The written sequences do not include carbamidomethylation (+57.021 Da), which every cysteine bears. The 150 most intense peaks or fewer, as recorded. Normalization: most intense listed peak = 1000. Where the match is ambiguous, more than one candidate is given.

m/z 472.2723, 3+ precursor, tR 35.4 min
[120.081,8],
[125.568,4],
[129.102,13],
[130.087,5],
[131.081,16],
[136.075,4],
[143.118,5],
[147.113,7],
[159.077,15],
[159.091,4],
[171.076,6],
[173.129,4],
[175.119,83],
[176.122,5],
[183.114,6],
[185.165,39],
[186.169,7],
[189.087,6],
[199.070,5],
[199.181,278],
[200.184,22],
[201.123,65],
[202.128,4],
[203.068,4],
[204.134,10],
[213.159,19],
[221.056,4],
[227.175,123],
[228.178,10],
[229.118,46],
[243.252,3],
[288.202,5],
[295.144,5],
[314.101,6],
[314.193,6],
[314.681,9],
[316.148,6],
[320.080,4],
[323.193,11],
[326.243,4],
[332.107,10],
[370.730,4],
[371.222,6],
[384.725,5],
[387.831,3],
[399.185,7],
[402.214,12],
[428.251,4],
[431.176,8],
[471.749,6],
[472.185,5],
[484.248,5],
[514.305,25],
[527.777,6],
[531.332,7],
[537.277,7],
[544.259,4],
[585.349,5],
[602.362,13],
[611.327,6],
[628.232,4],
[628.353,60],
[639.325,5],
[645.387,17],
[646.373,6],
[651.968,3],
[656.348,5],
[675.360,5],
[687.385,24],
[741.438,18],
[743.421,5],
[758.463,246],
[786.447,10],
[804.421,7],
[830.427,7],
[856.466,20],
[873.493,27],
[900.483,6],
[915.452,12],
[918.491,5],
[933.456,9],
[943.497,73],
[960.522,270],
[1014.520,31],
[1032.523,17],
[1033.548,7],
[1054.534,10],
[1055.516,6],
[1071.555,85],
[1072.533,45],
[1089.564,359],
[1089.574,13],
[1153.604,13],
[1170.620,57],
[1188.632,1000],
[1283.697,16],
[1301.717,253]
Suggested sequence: LLVESDINSIRR - almost certain
PTMs: none
Chemical formula: C60H107N19O20
Precursor error: +0.8 ppm
Bond coverage: 9 of 11
Measured neutral mass: 1413.795 Da
Order not fixed by the main ion series: S9-R11
Fragment annotation:
- internal SI-CO, 173.129
- y1+, 175.119
- y1+ isotope, 176.122
- internal SI-H2O, 183.114
- internal LV-CO, 185.165
- internal LV-CO isotope, 186.169
- a2+, 199.181
- a2+ isotope, 200.184
- internal SI, 201.123
- internal SI isotope, 202.128
- internal SD, 203.068
- internal LV, 213.159
- b2+, 227.175
- b2+ isotope, 228.178
- internal VE, 229.118
- y2-NH3+, 314.193
- y5-NH3++, 314.681
- internal VES, 316.148
- y5++, 323.193
- b3+, 326.243
- internal ESD, 332.107
- y6-H2O++, 370.730
- y6-NH3++, 371.222
- internal INSI, 428.251
- internal VESD, 431.176
- y4-NH3+, 514.305
- y4+, 531.332
- y5-NH3+, 628.353
- y6-NH3+, 741.438
- y6+, 758.463
- y7-NH3+, 856.466
- y7+, 873.493
- y8-NH3+, 943.497
- y8+, 960.522
- y9-H2O+, 1071.555
- y9-NH3+, 1072.533
- y9+, 1089.564
- y10-H2O+, 1170.620
- y10+, 1188.632
- y11-H2O+, 1283.697
- y11+, 1301.717

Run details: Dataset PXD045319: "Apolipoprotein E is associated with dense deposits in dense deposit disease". The sample was sourced from Homo sapiens. Digestion enzyme: trypsin.